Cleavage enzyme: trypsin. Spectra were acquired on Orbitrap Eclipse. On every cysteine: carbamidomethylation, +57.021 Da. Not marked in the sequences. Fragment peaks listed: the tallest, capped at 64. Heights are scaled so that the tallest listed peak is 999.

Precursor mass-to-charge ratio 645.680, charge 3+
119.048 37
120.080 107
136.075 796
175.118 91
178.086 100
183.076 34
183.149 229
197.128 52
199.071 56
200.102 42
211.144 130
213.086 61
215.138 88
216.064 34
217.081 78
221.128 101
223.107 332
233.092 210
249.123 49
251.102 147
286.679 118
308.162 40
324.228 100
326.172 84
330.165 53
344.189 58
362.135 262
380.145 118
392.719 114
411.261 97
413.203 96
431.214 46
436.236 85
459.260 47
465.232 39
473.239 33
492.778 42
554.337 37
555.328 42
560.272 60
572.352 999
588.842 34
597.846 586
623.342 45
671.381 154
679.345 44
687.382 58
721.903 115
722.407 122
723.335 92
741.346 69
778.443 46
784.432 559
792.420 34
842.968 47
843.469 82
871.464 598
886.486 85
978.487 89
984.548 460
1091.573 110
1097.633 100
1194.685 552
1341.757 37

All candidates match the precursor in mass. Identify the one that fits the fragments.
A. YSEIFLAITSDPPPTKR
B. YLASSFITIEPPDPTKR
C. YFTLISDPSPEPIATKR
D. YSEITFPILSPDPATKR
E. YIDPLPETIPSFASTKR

D fits best.

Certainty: 0.99
What each peak is: 120.080 -> immonium F; 136.075 -> immonium Y; 175.118 -> y1; 183.149 -> int(PI-CO); 197.128 -> int(IT-H2O); 199.071 -> int(SE-H2O); 211.144 -> int(PI); 213.086 -> int(PD); 215.138 -> int(IT); 217.081 -> int(SE); 221.128 -> int(TF-CO); 223.107 -> a2; 233.092 -> b2-H2O; 249.123 -> int(TF); 251.102 -> b2; 286.679 -> y5++; 324.228 -> int(PIL); 330.165 -> int(SEI); 362.135 -> b3-H2O; 380.145 -> b3; 392.719 -> y7++; 411.261 -> int(PILS); 413.203 -> int(LSPD); 431.214 -> int(SEIT); 436.236 -> y8++; 459.260 -> int(ITFP); 492.778 -> y9++; 554.337 -> y5-H2O; 555.328 -> y5-NH3; 572.352 -> y5; 588.842 -> y11-H2O++; 597.846 -> y11++; 623.342 -> int(PILSPD); 671.381 -> y12++; 687.382 -> y6; 721.903 -> y13++; 722.407 -> y13++ 13C; 723.335 -> b6-H2O; 741.346 -> b6; 778.443 -> y14++; 784.432 -> y7; 842.968 -> y15++; 843.469 -> y15++ 13C; 871.464 -> y8; 886.486 -> y16++; 984.548 -> y9; 1097.633 -> y10; 1194.685 -> y11; 1341.757 -> y12